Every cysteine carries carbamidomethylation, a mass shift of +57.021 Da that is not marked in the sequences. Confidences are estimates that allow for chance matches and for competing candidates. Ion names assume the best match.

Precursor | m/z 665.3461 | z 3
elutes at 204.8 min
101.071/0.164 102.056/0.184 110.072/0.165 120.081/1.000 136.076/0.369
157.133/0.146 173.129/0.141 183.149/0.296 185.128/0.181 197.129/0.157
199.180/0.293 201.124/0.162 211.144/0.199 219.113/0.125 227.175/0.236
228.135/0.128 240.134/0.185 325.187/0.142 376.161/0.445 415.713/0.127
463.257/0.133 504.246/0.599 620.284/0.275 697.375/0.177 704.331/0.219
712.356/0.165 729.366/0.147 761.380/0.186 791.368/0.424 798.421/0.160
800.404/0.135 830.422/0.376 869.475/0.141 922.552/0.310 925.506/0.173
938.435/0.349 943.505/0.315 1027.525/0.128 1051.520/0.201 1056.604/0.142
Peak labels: 376.161 y3, 704.331 y6, 791.368 y7, 938.435 y8, 1051.520 y9, 219.113 b2, 620.284 b5, 830.422 b7, 943.505 b8, 157.133 int. AL-CO, 173.129 int. SL-CO, 183.149 int. PL-CO, 185.128 int. AL, 199.180 int. LL-CO, 201.124 int. SL, 211.144 int. PL, 227.175 int. LL, 101.071 imm. Q, 110.072 imm. H, 120.081 imm. F, 136.076 imm. Y
Leading candidate: FALCQPLLLFSSLQHGY
Assignment confidence: very high, 99%
Alternative assignments: none
Mods: only the fixed ones | Calculated mass: 1993.0132 Da | Error: +1.7 ppm | Matched intensity: 63% | Cleavages seen: 8 of 16 | Protein: TBC1 domain family member 24 (TBC1D24, Q9ULP9) | Protein positions: 361-377

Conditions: Species: Homo sapiens. Recorded for this sample: material: prostate tissue, FFPE radical prostatectomy; extract: whole cell protein extract, FASP digest; method: super-SILAC spike-in, SAX fractionation, Q Exactive. Peptides were fragmented with HCD.